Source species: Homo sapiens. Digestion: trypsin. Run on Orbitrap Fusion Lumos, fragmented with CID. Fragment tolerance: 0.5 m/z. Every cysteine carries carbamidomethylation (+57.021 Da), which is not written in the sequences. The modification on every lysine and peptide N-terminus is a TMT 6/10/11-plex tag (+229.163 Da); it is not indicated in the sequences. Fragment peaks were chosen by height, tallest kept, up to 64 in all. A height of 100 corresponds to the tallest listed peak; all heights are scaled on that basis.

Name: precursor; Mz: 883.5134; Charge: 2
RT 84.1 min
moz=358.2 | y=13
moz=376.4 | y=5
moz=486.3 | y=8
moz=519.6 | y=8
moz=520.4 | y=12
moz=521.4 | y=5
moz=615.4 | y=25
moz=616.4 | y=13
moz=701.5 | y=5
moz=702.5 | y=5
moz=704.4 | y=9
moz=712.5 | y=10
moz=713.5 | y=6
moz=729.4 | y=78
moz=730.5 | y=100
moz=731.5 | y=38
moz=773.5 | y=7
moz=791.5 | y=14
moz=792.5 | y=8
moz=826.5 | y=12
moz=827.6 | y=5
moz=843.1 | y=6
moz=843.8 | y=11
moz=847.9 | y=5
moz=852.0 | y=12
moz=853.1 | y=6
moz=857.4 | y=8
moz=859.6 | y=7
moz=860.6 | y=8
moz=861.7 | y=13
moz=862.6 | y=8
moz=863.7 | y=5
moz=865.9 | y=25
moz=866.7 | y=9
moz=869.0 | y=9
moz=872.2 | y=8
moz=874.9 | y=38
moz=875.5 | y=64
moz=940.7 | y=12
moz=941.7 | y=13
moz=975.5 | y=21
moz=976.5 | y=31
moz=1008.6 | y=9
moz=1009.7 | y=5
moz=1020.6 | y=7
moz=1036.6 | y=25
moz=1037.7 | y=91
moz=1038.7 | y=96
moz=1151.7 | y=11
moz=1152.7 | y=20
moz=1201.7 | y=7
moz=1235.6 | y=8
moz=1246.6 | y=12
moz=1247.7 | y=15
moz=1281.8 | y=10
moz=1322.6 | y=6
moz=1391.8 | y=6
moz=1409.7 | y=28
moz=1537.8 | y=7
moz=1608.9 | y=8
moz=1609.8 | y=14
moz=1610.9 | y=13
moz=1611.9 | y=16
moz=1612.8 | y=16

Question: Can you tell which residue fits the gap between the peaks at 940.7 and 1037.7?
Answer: Delta = 97.0; match: proline (P) (residue mass 97.1).

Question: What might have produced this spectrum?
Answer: QQENPPLPLGSK
P(correct): 99%

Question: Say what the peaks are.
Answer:
m/z 358.2: b1
m/z 376.4: y1
m/z 486.3: b2
m/z 519.6: y8++
m/z 520.4: y3
m/z 521.4: y3 iso1
m/z 615.4: b3
m/z 701.5: a4
m/z 712.5: y5-H2O or b4-NH3
m/z 729.4: b4
m/z 730.5: y5
m/z 731.5: y5 iso1
m/z 826.5: b5 or y6-NH3
m/z 874.9: precursor-H2O++
m/z 940.7: y7
m/z 1008.6: a7
m/z 1020.6: y8-NH3
m/z 1036.6: b7
m/z 1037.7: y8
m/z 1151.7: y9
m/z 1246.6: b9
m/z 1391.8: y11-NH3

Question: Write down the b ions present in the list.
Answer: b1, b2, b3, b4, b7 and b9.